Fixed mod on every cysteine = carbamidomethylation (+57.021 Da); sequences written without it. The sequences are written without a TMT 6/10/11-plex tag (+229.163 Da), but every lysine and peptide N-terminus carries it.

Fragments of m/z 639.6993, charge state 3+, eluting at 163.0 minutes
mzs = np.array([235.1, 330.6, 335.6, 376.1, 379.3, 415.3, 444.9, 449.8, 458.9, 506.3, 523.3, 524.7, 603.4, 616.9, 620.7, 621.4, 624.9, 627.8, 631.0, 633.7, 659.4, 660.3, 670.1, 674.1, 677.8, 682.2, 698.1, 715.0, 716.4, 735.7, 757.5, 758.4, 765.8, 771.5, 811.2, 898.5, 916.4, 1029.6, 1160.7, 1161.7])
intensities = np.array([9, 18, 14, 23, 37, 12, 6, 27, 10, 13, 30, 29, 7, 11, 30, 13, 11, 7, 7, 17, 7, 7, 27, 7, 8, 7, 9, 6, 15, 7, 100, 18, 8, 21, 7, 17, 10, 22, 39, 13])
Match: VGGCLLSLMPHFK (near certain, 99%)
PTMs: only the fixed ones | Elemental formula: C82[13C]8H147N19[15N]2O20S2 | Error: -1.1 ppm | Backbone bonds with an ion: 8 of 12 | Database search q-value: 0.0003 | Protein: Rho guanine nucleotide exchange factor 6 (ARHGEF6, Q15052) | Position in protein: 316-328 | Stretches of unproven order: V1-C4, L6-S7
Fragment annotation: [(379.3, "y4^2"), (415.3, "a3 or b6^2"), (444.9, "y5^2"), (449.8, "b7-H2O^2"), (458.9, "b7^2"), (506.3, "y2-NH3 or b8-H2O^2"), (523.3, "y2"), (603.4, "b4"), (620.7, "b10-H2O^2"), (633.7, "prec-H2O^3"), (660.3, "y3"), (698.1, "b11^2"), (716.4, "b5"), (757.5, "y4"), (758.4, "y4 13C"), (771.5, "b12^2"), (898.5, "b7-H2O"), (916.4, "b7"), (1029.6, "b8"), (1160.7, "b9"), (1161.7, "b9 13C")]

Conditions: Species: Homo sapiens. Protease for the digest: trypsin. MS/MS on Orbitrap Fusion, fragmentation by CID. MS2 resolution: low (0.5 m/z tolerance).